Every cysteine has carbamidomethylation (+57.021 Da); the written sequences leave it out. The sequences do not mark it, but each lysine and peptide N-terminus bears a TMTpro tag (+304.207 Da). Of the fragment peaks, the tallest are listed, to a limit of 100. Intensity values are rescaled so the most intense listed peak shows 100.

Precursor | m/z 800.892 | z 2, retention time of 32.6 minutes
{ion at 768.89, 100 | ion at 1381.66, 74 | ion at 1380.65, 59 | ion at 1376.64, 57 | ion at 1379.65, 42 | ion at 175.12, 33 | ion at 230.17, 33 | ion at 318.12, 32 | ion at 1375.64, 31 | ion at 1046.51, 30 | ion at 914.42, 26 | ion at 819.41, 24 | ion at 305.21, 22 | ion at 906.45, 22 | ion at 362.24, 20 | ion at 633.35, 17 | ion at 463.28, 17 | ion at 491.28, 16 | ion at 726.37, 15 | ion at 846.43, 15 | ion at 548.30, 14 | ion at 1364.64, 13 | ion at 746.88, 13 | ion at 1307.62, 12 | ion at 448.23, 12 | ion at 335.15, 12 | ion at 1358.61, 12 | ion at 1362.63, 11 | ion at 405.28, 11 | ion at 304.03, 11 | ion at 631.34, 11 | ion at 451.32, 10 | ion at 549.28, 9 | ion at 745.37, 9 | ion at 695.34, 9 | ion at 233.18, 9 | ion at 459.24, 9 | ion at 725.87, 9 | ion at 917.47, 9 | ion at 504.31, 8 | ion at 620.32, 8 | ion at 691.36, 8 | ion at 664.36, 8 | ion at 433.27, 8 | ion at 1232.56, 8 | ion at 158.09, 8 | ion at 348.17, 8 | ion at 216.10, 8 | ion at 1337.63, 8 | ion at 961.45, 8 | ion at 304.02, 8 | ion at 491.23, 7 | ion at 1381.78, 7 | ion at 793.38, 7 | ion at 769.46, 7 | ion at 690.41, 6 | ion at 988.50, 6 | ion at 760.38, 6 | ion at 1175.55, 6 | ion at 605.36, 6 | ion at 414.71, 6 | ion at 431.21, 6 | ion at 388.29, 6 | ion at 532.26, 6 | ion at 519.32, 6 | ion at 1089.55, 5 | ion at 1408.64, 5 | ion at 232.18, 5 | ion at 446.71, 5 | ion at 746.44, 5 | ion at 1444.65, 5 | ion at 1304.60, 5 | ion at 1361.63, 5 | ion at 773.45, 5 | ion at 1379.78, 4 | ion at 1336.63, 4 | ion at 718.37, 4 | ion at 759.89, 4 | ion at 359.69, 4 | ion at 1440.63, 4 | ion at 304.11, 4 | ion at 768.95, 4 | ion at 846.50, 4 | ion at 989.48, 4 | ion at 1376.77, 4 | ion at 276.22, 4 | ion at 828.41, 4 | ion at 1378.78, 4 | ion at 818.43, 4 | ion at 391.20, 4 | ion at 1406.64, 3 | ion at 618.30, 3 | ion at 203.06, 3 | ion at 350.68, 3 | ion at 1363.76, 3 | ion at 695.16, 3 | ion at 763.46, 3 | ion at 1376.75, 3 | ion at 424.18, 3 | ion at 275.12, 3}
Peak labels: 158.09 y1-NH3+ | 175.12 y1+ | 305.21 cleaved tag | 318.12 y2-NH3+ | 335.15 y2+ | 362.24 b1+ | 431.21 y3-NH3+ | 448.23 y3+ | 463.28 a2+ | 491.28 b2+ | 532.26 y4-NH3+ | 548.30 b3+ | 549.28 y4+ | 620.32 y5+ | 631.34 b4-CH4SO+ | 691.36 y6+ | 695.34 b4+ | 718.37 b5-CH4SO+ | 768.89 p-CH4SO++ | 819.41 y7+ | 846.43 b6-CH4SO+ | 906.45 y8+ | 917.47 b7-CH4SO+ | 988.50 b8-CH4SO+ | 989.48 y9-CH4SO+ | 1046.51 y10-CH4SO+ | 1089.55 b9-CH4SO+ | 1175.55 y11-CH4SO+ | 1408.64 b11-H2O+
Assignment: GEGM(ox)SQAATICR - 99%
Modifications: oxidation on M4
Theoretical neutral mass: 1599.7670 Da
Intensity explained: 39%
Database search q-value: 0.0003
Observed mass: 1599.769 Da
Order not shown by the fragments: none

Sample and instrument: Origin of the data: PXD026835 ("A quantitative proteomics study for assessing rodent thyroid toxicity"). Taxonomy: Rattus norvegicus. The sample: strain: Wistar (RjHan:WI), male; material: liver; fraction: 1. The digesting enzyme was trypsin. MS2 spectra: HCD, acquired on Q Exactive HF.